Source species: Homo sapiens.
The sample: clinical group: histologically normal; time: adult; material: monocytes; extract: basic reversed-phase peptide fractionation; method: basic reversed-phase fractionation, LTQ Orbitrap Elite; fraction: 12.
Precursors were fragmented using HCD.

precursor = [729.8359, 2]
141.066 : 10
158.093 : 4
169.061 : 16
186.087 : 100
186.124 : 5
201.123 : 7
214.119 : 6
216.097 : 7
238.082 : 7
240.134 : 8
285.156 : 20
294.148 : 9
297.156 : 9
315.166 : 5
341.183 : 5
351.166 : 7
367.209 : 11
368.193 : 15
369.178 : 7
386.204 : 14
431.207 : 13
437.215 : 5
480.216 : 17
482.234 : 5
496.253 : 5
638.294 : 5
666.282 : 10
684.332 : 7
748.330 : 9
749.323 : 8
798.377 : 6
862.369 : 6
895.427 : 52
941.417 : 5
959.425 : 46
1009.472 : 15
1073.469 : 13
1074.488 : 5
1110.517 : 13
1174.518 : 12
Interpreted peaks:
294.148	y2
431.207	y3
748.330	y6
862.369	y7
959.425	y8
480.216	y8²⁺
1073.469	y9
1174.518	y10
186.087	b2
285.156	b3
386.204	b4
798.377	b8
367.209	y3-CH4SO
496.253	y4-CH4SO
684.332	y6-CH4SO
895.427	y8-CH4SO
941.417	y8-H2O
1009.472	y9-CH4SO
1110.517	y10-CH4SO
169.061	b2-NH3
368.193	b4-H2O
369.178	b4-NH3
482.234	b5-H2O
158.093	a2
186.124	int(NV-CO)
201.123	int(VT)
214.119	int(NV)
216.097	int(TN)
297.156	int(NVT-H2O)
315.166	int(NVT)
666.282	int(PNSTEH)
Likeliest peptide: ANVTNPNSTEHM(ox)K (prob. 99%)
Modified residues: oxidation on M12; Chemical formula: C58H95N19O23S; Precursor mass error: +0.2 ppm; Intensity explained: 89%; Source protein: Importin subunit beta-1 (KPNB1, Q14974); Protein's organism: Homo sapiens; Precursor neutral mass: 1457.657 Da; Stretches of unproven order: A1-N2, T9-E10, M12-K13